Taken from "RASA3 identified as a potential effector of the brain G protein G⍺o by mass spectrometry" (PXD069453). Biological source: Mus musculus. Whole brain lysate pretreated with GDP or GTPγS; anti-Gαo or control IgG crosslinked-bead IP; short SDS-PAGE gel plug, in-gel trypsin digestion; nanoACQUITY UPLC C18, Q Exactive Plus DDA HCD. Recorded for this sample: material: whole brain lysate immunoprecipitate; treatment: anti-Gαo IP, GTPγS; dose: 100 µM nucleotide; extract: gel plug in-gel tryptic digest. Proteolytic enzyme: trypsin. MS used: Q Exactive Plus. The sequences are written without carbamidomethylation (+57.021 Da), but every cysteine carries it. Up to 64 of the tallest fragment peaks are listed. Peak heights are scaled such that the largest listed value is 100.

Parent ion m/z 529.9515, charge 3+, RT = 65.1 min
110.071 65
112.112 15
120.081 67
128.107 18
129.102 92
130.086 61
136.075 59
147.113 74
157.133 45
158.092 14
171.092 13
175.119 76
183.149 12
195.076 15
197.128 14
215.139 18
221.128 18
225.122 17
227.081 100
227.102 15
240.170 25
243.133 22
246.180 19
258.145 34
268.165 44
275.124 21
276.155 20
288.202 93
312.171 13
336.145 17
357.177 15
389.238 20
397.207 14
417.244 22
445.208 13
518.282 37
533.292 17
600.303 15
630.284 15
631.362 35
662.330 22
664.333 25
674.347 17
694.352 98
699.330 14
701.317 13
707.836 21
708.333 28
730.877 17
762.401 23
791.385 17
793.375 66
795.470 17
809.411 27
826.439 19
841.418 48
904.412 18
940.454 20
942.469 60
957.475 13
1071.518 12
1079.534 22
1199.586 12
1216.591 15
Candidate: KVRPSEEMIELEK (almost certain)
Modified residues: none
Precursor error: -0.7 ppm
Matched intensity: 26%
Backbone bonds with an ion: 6 of 12
Order taken from the database: K1-E7
What each peak is: y1 (147.113) | y2 (276.155) | y3 (389.238) | y4 (518.282) | y5 (631.362) | y6 (762.401) | b7 (826.439) | b8 (957.475) | b10 (1199.586) | b10^2 (600.303) | y1-18 (129.102) | y1-17 (130.086) | y2-18 (258.145) | b7-17 (809.411) | b8-17 (940.454)